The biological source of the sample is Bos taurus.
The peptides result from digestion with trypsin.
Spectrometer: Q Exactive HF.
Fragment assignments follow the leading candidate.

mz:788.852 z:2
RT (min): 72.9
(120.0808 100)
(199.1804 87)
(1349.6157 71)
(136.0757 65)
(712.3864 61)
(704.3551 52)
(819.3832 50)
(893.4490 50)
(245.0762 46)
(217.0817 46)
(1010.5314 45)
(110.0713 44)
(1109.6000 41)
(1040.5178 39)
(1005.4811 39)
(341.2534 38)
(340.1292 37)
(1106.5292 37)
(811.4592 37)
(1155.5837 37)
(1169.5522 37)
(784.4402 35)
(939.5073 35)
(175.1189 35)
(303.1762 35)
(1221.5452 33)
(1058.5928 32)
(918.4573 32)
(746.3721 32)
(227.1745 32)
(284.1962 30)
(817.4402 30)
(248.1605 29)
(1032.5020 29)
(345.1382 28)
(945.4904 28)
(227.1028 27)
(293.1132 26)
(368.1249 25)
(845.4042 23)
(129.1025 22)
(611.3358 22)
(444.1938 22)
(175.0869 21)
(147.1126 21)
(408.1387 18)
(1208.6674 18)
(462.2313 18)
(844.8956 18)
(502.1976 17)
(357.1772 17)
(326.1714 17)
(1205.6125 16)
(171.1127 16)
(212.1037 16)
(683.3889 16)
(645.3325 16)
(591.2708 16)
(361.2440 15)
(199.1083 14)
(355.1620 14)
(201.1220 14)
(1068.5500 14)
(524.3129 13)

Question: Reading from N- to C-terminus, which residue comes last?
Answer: That is arginine (R).

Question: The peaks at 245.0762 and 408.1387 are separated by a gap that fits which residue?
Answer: gap=163.0625; residue=tyrosine (Y); residue mass=163.0633

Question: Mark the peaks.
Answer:
120.0808,imm F
136.0757,imm Y
175.1189,y1
217.0817,a2
245.0762,b2
303.1762,y2
357.1772,internal LDQ
408.1387,b3
645.3325,y5
746.3721,y6
893.4490,y7
1040.5178,y8
1169.5522,y9

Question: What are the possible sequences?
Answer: DEYEFFTNLDQR
P(correct): 99%
Looks chimeric with: ILGADTSVDLEETGR (2+, m/z 788.40): b2 227.1745, b3 284.1962, y4 462.2313, y5 591.2708, y6 704.3551, y7 819.3832, y9 1005.4811, y10 1106.5292, y13 1349.6157